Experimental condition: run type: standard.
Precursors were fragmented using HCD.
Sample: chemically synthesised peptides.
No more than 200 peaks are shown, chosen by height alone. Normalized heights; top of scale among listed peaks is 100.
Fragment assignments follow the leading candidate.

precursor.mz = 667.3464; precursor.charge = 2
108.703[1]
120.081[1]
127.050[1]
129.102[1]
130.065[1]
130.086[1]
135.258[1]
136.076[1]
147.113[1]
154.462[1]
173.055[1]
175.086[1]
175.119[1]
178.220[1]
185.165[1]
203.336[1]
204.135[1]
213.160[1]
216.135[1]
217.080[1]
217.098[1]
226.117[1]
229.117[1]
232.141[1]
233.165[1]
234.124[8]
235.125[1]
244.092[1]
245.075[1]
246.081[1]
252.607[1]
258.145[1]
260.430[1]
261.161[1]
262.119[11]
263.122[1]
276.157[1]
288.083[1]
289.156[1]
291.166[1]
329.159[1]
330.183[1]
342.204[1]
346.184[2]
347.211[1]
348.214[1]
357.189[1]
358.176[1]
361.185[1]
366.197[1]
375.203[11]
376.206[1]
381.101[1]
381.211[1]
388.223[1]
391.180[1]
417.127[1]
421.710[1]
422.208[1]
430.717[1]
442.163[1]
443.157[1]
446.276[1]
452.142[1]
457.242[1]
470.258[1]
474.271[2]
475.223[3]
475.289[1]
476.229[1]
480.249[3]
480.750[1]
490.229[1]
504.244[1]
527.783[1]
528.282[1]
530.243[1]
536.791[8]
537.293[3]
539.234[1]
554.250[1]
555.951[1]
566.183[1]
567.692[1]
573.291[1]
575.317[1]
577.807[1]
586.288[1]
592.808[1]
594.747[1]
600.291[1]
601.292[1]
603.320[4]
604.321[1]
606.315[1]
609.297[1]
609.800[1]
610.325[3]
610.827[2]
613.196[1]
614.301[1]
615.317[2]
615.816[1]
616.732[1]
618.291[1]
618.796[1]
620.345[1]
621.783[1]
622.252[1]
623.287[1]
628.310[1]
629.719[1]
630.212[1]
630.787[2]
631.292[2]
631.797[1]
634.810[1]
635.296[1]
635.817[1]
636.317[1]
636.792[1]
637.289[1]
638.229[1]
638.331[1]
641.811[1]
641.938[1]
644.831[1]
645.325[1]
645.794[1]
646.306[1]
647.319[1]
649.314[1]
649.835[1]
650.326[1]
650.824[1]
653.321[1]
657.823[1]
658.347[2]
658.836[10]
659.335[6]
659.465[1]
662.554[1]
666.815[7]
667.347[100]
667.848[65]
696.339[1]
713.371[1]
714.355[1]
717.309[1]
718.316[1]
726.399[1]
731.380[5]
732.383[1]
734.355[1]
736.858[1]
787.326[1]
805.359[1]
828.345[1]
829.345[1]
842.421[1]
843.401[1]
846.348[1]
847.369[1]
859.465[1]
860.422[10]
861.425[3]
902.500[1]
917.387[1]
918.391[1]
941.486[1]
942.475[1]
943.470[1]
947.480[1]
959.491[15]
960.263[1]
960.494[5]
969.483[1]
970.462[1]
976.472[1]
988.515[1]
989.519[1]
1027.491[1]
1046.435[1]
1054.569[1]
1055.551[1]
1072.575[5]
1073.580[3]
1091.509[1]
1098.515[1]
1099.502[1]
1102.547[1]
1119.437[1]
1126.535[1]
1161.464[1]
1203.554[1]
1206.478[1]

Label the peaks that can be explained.
175.119 y1 +R, 232.141 y2 +G, 346.184 y3 +N, 475.223 y4 +E, 366.197 y6(2+) +QK, 860.422 y7 +E, 430.717 y7(2+), 959.491 y8 +V, 480.249 y8(2+), 1072.575 y9 +I, 536.791 y9(2+), 610.325 y10(2+) +F, 262.119 b2 +NF, 375.203 b3 +I, 474.271 b4 +V, 603.320 b5 +E, 859.465 b7 +QK, 988.515 b8 +E, 1102.547 b9 +N, 329.159 y3-NH3, 843.401 y7-NH3, 421.710 y7-H2O(2+), 941.486 y8-H2O, 1054.569 y9-H2O, 1055.551 y9-NH3, 527.783 y9-H2O(2+), 528.282 y9-NH3(2+), 357.189 b3-H2O, 358.176 b3-NH3, 457.242 b4-NH3, 586.288 b5-NH3, 234.124 a2, 347.211 a3, 446.276 a4, 575.317 a5, 658.347 precursor-H2O(2+), 658.836 precursor-NH3(2+), 667.347 precursor(2+), 185.165 int. IV-CO, 213.160 int. IV, 229.117 int. VE, 233.165 int. FI-CO, 244.092 int. EN, 258.145 int. KE, 261.161 int. FI, 342.204 int. IVE, 470.258 int. IVEQ, 120.081 imm(F), 235.125 a2 M+1, 263.122 b2 M+1, 348.214 a3 M+1, 376.206 b3 M+1, 422.208 y7-H2O(2+) M+1, 476.229 y4 M+1, 480.750 y8(2+) M+1, 537.293 y9(2+) M+1, 604.321 b5 M+1, 610.827 y10(2+) M+1, 659.335 precursor-NH3(2+) M+1, 667.848 precursor(2+) M+1, 861.425 y7 M+1, 960.494 y8 M+1, 989.519 b8 M+1, 1073.580 y9 M+1

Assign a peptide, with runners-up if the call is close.
NFIVEQKENGR, very strong

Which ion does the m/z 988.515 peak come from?
m/z 988.515 = b8; the first 8 residues (NFIVEQKE), charge 1+.

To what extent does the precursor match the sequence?
Compared with the calculated m/z (667.3466), the error amounts to -0.3 ppm.

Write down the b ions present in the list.
b2, b3, b4, b5, b7, b8 and b9.

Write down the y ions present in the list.
y1, y2, y3, y4, y6, y7, y8, y9 and y10.